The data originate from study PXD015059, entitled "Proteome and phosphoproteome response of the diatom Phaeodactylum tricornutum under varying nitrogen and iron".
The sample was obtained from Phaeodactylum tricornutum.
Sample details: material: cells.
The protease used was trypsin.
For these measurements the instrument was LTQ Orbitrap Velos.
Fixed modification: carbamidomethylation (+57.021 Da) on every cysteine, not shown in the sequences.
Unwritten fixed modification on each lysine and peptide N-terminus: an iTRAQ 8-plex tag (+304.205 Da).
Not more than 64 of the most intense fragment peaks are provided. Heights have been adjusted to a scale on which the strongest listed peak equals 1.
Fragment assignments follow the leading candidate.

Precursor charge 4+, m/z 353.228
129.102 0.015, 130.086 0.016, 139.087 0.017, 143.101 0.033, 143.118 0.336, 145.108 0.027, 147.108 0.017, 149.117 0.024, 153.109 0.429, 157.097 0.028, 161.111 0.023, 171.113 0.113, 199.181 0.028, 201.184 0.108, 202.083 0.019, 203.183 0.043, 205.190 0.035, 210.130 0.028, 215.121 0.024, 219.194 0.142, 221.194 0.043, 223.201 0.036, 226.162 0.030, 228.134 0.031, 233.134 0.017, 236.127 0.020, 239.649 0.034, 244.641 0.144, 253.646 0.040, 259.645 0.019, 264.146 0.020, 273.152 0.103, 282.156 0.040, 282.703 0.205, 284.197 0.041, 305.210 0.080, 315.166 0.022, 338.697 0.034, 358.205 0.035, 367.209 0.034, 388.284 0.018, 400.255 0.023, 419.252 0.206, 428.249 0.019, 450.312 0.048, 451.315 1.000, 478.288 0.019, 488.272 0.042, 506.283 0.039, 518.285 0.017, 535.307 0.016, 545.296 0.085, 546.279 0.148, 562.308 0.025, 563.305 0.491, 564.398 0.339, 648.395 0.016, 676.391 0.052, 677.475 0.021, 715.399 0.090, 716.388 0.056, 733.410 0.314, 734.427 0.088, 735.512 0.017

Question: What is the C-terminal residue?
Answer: The residue is lysine (K).

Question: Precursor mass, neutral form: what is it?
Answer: First m/z − 1.00728, then × 4: 1408.883 Da.

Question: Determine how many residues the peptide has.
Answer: Peptide length = 8 residues.

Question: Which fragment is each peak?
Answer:
y1+ +K 451.315
y1++ 226.162
y2+ +L 564.398
y2++ 282.703
y3+ +L 677.475
b1+ +N 419.252
b2+ +S 506.283
b3+ +G 563.305
b4+ +L 676.391
b5+ +G 733.410
b2-H2O+ 488.272
b3-H2O+ 545.296
b3-NH3+ 546.279
b5-H2O+ 715.399
b5-NH3+ 716.388
a2+ 478.288
a3+ 535.307
a4+ 648.395
GL-CO internal 143.118
GL internal 171.113
GLG internal 228.134
LGL internal 284.197
SGLG internal 315.166
tag ion 305.210

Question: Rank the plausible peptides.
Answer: NSGLGLLK
Probability correct: 0.99

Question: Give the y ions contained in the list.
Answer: y1, y2 and y3.